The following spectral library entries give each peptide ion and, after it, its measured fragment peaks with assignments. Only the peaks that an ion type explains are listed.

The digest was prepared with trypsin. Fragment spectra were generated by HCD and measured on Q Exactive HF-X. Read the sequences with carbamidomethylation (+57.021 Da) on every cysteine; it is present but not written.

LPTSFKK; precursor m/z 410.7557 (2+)
120.083 93 immonium F
129.104 404 y1-H2O
130.088 103 y1-NH3
147.115 199 y1
171.116 66 int PT-CO
183.152 146 a2
199.111 73 int PT
211.147 101 b2
275.210 60 y2
276.175 56 int FK
345.204 155 y6-H2O^2
354.213 999 y6^2
401.751 30 parent-H2O^2
422.283 42 y3
509.315 148 y4
561.310 62 int PTSFK
592.350 50 y5-H2O
610.364 390 y5
689.412 43 y6-H2O
707.420 510 y6
Confidence: very high

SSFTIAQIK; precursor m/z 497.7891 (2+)
101.072 51 immonium Q
120.083 999 immonium F
129.104 329 y1-H2O
130.088 88 y1-NH3
147.078 204 a2
147.115 175 y1
175.073 154 b2
260.200 130 y2
304.133 89 b3-H2O
313.190 71 int IAQ
388.262 53 y3
401.750 68 y7-H2O^2
405.180 64 b4-H2O
414.241 64 int TIAQ
459.300 310 y4
572.385 304 y5
673.434 403 y6
820.505 194 y7
Confidence: very high

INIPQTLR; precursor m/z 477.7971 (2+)
175.121 79 y1
200.142 95 a2
211.111 103 b2-NH3
226.122 16 int PQ
228.137 804 b2
307.689 144 y5^2
341.224 30 b3
364.232 17 y6^2
389.254 35 y3
517.312 47 y4
597.343 42 y5-NH3
614.371 999 y5
727.459 165 y6
841.500 129 y7
Confidence: very high

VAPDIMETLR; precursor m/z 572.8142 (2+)
102.057 59 immonium E
104.055 126 immonium M
143.120 269 a2
171.115 171 b2
175.122 254 y1
185.095 194 int PD-CO
213.090 726 int PD
326.176 315 int PDI
389.255 122 y3
478.753 46 y8-H2O^2
487.759 999 y8^2
518.301 273 y4
523.279 54 y9^2
649.343 566 y5
762.428 531 y6
877.458 486 y7
974.510 420 y8
Confidence: very high